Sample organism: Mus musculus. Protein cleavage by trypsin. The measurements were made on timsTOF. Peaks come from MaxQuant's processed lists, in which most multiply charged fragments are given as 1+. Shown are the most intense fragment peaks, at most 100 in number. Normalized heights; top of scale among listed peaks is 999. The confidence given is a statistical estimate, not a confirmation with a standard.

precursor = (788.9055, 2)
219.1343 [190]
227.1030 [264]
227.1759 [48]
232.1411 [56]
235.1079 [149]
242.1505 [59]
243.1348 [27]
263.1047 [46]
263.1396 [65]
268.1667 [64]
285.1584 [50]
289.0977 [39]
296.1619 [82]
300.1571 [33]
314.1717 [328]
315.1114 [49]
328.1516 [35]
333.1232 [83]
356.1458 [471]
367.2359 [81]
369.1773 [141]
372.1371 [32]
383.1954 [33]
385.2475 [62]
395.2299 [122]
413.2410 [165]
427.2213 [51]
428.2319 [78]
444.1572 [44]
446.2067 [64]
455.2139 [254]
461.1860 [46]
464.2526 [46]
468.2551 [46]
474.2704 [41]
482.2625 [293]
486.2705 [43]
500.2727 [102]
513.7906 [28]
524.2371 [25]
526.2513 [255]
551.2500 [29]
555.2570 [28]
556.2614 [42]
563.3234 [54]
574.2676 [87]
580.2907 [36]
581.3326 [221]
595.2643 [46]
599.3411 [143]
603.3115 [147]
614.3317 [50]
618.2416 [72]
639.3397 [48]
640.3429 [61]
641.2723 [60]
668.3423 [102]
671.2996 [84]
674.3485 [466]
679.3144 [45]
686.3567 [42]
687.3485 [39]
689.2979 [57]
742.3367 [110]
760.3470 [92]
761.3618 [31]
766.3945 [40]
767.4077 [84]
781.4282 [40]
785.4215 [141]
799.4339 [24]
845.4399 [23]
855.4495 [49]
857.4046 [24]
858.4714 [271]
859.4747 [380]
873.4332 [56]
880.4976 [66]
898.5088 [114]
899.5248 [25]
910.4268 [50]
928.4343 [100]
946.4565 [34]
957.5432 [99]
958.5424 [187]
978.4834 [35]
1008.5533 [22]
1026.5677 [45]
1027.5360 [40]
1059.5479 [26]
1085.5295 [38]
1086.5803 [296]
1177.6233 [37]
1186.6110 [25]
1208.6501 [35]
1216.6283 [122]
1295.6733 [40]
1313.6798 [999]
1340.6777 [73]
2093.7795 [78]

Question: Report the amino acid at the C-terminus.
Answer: S, serine.

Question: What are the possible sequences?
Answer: EALVSVWLQC[Carbamidomethyl]TAIS [99%]

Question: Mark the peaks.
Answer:
m/z 219.1343: y2
m/z 551.2500: y5
m/z 679.3144: y6
m/z 978.4834: y8
m/z 314.1717: b3
m/z 413.2410: b4
m/z 500.2727: b5
m/z 599.3411: b6
m/z 785.4215: b7
m/z 898.5088: b8
m/z 1026.5677: b9
m/z 1186.6110: b10
m/z 296.1619: b3-H2O
m/z 395.2299: b4-H2O
m/z 482.2625: b5-H2O
m/z 581.3326: b6-H2O
m/z 767.4077: b7-H2O
m/z 880.4976: b8-H2O
m/z 1008.5533: b9-H2O
m/z 1340.6777: b12-H2O
m/z 385.2475: a4
m/z 315.1114: internal C[Carbamidomethyl]TA-H2O
m/z 333.1232: internal C[Carbamidomethyl]TA
m/z 428.2319: internal WLQ
m/z 446.2067: internal C[Carbamidomethyl]TAI
m/z 461.1860: internal QC[Carbamidomethyl]TA
m/z 486.2705: internal SVWL

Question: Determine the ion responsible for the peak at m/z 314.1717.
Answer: The peak at m/z 314.1717 belongs to b3, i.e. the first 3 residues (EAL), charge 1+.

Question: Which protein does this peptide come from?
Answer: Carboxypeptidase E (Cpe, Q00493), residues 61 to 74.